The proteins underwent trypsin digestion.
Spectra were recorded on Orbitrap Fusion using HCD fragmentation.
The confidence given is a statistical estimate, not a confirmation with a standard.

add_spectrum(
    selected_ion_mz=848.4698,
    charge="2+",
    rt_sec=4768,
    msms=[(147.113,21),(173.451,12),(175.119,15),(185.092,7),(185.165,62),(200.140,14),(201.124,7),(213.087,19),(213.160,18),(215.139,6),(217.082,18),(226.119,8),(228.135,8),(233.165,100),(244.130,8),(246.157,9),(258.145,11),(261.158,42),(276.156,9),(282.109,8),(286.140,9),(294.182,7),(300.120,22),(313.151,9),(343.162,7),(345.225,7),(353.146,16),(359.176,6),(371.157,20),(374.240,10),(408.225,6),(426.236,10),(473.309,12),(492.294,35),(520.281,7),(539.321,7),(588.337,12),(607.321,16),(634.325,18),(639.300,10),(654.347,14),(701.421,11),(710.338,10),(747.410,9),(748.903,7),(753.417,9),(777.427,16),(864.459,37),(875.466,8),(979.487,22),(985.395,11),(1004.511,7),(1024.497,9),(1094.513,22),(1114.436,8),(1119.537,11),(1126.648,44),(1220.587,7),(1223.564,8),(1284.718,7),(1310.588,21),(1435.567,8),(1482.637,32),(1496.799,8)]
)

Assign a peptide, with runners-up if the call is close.
AKPDSAPNTIIDVINK
Confidence in the match: 99%
Other candidates: none

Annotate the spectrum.
147.113 y(1)
261.158 y(2)
374.240 y(3)
473.309 y(4)
588.337 y(5)
701.421 y(6)
1126.648 y(10)
1284.718 y(12)
1496.799 y(14)
748.903 y(14)++
200.140 b(2)
244.130 y(2)-NH3